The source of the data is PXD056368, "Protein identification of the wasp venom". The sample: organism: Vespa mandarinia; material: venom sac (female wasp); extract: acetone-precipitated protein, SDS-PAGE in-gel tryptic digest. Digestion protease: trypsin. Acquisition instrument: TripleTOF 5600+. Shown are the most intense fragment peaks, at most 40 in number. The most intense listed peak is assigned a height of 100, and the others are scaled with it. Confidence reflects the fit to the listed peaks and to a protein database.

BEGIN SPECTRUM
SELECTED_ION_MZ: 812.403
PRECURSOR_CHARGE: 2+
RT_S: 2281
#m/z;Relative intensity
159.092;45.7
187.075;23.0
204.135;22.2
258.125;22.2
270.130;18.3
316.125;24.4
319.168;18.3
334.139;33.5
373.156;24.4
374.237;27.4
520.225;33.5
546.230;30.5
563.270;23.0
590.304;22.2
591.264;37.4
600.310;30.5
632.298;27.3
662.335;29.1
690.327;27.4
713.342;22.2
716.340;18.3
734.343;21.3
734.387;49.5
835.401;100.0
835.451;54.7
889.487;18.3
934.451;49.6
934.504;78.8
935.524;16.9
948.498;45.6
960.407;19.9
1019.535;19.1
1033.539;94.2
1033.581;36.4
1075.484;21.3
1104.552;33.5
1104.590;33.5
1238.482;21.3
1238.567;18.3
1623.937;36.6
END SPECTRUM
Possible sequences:
1. FGEWAVVTGSTDGIGK (0.99)
Modified residues: none
Calculated monoisotopic mass: 1622.7940 Da
Cleavages seen: 8 of 15
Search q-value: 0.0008
Order not fixed by the main ion series: F1-E3, T8-S10, T11-D12, G13-I14, G15-K16
Peak annotations: 204.135 is y2; 374.237 is y4; 590.304 is y6; 835.401 is y9; 1033.539 is y11; 1104.590 is y12; 334.139 is b3; 520.225 is b4; 591.264 is b5; 690.327 is b6; 316.125 is b3-H2O; 159.092 is imm W